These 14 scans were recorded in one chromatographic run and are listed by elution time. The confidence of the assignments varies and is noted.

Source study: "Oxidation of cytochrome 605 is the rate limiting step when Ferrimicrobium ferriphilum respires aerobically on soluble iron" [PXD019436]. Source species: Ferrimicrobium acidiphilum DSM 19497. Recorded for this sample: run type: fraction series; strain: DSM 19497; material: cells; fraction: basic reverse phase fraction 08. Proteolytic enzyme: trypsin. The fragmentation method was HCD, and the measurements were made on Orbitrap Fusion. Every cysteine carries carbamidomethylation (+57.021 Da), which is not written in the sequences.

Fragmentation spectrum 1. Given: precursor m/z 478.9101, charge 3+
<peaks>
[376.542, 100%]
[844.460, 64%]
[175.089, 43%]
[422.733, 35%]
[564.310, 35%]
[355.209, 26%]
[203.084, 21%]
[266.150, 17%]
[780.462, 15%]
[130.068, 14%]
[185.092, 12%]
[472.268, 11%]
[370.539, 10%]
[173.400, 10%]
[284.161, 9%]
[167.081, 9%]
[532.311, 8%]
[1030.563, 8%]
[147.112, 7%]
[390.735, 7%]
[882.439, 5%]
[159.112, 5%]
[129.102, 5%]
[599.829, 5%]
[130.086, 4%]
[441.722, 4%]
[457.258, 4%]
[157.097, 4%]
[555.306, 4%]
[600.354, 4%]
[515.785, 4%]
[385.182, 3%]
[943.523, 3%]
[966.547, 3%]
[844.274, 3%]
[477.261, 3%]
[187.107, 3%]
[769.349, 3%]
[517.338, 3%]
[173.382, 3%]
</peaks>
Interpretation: no peptide assigned

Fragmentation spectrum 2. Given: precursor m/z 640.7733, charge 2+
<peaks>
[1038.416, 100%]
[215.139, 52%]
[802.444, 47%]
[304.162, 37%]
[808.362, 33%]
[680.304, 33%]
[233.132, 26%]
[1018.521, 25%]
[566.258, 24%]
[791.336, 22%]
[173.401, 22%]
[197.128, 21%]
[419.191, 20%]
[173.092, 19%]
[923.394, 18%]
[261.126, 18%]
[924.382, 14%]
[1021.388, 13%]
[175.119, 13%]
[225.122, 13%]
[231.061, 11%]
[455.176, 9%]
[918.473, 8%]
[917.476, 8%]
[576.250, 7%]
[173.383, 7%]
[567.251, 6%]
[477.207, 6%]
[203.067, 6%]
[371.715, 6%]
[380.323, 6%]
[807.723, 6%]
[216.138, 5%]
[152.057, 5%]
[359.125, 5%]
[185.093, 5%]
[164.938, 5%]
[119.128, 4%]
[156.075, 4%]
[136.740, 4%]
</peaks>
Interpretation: unidentified

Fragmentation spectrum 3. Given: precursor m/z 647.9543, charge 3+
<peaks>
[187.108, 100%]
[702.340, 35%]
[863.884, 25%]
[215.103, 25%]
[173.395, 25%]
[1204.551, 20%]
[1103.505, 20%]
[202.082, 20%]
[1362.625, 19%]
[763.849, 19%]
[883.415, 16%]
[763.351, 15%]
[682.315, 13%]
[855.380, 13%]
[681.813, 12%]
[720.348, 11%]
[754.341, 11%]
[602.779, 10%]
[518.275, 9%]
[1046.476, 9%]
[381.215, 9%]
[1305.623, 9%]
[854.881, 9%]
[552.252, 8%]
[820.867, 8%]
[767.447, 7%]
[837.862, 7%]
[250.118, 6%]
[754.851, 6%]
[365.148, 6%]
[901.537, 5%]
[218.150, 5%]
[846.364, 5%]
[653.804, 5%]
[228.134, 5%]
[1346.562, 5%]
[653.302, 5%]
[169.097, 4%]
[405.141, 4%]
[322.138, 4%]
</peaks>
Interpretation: no confident match

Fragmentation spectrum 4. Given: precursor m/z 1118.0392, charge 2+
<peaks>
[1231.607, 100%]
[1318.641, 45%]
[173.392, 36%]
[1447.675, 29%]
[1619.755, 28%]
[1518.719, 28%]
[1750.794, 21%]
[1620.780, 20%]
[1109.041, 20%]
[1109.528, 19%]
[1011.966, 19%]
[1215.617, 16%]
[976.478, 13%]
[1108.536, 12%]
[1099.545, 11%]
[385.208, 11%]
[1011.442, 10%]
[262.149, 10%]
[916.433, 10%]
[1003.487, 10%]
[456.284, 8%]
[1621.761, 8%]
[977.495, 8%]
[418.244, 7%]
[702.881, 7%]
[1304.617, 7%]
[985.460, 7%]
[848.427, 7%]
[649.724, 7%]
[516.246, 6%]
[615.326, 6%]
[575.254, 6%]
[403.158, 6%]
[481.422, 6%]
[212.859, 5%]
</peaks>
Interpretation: unidentified

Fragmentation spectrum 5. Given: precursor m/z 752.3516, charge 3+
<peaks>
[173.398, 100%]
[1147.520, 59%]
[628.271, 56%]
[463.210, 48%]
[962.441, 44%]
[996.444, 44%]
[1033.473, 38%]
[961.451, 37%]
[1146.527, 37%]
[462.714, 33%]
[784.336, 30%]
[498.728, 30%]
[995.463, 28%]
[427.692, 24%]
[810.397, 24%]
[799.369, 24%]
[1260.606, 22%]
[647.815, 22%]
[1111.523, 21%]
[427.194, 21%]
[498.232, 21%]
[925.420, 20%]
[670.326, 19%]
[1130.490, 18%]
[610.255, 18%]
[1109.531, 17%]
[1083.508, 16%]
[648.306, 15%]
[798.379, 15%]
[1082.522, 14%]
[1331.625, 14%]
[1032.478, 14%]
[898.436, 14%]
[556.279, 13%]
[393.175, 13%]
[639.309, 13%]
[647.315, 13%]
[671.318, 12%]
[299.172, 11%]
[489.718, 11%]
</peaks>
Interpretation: unidentified

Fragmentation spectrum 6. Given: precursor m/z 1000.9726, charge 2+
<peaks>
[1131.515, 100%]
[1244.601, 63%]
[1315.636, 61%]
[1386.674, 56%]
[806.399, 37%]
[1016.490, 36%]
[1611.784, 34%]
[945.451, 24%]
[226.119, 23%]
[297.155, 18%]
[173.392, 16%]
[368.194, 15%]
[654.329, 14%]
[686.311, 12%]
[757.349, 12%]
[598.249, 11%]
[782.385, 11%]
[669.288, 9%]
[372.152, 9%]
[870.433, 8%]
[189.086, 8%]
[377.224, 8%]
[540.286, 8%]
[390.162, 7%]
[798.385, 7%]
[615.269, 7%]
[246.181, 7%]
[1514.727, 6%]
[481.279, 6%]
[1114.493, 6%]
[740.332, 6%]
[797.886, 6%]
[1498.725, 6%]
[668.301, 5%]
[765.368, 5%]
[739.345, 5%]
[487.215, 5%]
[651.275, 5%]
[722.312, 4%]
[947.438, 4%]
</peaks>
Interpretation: unknown

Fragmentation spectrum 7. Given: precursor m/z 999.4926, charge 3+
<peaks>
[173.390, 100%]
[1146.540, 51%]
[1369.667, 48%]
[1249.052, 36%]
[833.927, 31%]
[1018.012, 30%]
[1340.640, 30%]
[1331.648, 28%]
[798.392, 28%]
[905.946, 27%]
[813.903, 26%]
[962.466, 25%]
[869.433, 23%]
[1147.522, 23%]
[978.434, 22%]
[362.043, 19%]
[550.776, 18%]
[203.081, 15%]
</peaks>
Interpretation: no peptide assigned

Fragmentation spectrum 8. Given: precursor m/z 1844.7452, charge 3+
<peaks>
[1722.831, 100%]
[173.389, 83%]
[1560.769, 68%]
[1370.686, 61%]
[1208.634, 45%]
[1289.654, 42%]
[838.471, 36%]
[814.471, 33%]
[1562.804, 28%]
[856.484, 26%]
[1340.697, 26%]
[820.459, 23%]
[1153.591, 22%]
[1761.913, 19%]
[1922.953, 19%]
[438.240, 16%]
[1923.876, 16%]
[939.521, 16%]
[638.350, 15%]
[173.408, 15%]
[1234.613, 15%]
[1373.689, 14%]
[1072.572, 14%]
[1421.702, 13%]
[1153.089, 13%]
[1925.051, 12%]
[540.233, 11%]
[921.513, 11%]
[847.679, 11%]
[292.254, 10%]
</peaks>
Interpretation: no peptide assigned

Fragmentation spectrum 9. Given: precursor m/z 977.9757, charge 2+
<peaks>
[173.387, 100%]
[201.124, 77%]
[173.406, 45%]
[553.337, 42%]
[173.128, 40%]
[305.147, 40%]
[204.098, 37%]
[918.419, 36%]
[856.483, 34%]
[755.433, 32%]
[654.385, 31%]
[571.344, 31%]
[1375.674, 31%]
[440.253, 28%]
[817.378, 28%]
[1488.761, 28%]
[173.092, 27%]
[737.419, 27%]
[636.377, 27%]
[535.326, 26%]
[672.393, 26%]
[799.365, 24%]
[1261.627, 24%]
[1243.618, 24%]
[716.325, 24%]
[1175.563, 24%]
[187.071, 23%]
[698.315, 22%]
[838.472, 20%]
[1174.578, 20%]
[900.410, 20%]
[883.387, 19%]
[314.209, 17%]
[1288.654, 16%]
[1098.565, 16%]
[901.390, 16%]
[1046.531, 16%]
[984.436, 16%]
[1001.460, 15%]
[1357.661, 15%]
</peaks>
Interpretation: none found

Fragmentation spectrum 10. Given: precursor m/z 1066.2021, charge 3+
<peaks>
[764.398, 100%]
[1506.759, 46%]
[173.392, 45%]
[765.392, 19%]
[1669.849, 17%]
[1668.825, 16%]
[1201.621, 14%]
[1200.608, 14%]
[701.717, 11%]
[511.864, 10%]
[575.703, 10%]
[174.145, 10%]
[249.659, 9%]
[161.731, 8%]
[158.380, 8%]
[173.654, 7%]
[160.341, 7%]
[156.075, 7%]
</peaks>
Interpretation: unidentified

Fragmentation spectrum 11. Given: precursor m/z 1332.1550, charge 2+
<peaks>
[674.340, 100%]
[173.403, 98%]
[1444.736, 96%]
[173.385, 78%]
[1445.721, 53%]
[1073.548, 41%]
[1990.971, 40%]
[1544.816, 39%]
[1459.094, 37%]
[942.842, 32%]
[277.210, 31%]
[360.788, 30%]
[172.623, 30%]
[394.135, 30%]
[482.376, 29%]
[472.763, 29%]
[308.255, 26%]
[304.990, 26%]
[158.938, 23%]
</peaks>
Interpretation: unassigned

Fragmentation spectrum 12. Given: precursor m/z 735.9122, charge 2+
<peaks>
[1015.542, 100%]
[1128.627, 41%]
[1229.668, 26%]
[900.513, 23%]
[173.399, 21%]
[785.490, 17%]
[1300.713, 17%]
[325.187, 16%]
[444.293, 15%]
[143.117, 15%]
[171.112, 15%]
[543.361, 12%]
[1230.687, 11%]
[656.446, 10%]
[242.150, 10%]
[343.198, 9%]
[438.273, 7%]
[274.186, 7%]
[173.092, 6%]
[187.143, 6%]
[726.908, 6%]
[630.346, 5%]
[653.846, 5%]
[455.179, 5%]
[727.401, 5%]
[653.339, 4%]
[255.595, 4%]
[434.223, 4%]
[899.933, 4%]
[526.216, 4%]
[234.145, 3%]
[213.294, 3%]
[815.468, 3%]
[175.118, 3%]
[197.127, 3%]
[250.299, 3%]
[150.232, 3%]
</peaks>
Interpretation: unknown

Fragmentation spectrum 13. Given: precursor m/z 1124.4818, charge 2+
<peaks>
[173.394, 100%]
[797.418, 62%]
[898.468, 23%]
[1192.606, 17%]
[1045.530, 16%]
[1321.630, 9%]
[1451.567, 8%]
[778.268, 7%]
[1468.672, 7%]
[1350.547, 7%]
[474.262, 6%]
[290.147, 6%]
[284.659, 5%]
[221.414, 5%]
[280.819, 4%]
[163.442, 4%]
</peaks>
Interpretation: EFDQMEM[Oxidation]EFFTPPELADR (prob. 55%) / EFDQM[Oxidation]EMEFFTPPELADR (prob. 30%)
Protein: Glycine--tRNA ligase (glyQS, A0A0D8FUN0)
Location: 191-208
Protein's organism: Ferrimicrobium acidiphilum
Labelled peaks, assuming the first: y2 (290.147) | y4 (474.262) | y7 (797.418) | y8 (898.468) | y9 (1045.530) | y10 (1192.606) | y11 (1321.630) | b11 (1451.567) | y12 (1468.672)

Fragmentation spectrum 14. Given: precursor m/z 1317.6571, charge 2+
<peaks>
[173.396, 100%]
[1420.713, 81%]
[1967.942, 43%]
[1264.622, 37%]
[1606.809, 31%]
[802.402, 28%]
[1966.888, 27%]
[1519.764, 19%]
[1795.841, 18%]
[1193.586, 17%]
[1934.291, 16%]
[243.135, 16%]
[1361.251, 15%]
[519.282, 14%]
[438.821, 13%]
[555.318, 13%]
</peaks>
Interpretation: EILVAAAGDGMSVGVAEYVAQEELGR (prob. 90%)
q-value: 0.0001
Protein: Prolyl tripeptidyl peptidase (ptpA2, A0A0D8FVB9)
Location: 154-179
Protein's organism: Ferrimicrobium acidiphilum
Order taken from the database: E1-I2, L3-A7, G8-M11, G14-V15, E17-V19, A20-R26
Labelled peaks: b2 (243.135) | y7 (802.402) | y10 (1193.586) | y11 (1264.622) | y13 (1420.713) | y14 (1519.764) | y15 (1606.809) | y19 (1966.888)